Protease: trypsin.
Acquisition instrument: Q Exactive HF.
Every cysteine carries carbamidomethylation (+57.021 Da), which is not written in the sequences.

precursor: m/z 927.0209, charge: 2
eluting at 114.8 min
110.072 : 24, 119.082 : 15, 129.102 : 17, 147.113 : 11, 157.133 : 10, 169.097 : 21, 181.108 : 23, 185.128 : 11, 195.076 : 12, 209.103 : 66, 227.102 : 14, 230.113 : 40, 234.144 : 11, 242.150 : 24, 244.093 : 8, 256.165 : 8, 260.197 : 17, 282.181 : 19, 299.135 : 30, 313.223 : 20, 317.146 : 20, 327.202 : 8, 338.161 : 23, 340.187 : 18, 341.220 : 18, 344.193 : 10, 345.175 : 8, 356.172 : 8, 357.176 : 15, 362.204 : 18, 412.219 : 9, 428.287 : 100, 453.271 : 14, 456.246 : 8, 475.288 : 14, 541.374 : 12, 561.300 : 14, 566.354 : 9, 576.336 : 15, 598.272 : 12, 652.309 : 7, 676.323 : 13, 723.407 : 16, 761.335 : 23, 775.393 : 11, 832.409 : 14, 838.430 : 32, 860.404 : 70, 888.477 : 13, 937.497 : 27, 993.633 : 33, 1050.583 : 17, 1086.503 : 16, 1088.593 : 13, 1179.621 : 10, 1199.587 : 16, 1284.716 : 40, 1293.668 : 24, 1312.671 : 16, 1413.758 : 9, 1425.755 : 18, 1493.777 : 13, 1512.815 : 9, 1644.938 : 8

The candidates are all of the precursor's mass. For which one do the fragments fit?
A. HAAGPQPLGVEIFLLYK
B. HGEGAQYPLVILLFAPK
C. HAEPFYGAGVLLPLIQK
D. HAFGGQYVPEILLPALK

HAFGGQYVPEILLPALK, labeled D. b and y ions that find a matching peak: 3 for A, 1 for B, 3 for C and 15 for D.

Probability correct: 99%
Peak labels:
- 110.072: immonium H
- 129.102: y1-H2O
- 147.113: y1
- 157.133: int(AL-CO)
- 169.097: int(PA)
- 181.108: a2
- 185.128: int(AL)
- 209.103: b2
- 227.102: int(PE)
- 260.197: y2
- 282.181: int(LPA)
- 313.223: y3-H2O
- 338.161: b3-H2O
- 340.187: int(PEI)
- 356.172: b3
- 428.287: y4
- 453.271: int(PEIL)
- 541.374: y5
- 566.354: int(PEILL)
- 598.272: b6
- 761.335: b7
- 832.409: a8
- 860.404: b8
- 993.633: y9
- 1086.503: b10
- 1199.587: b11
- 1312.671: b12
- 1425.755: b13
- 1644.938: y15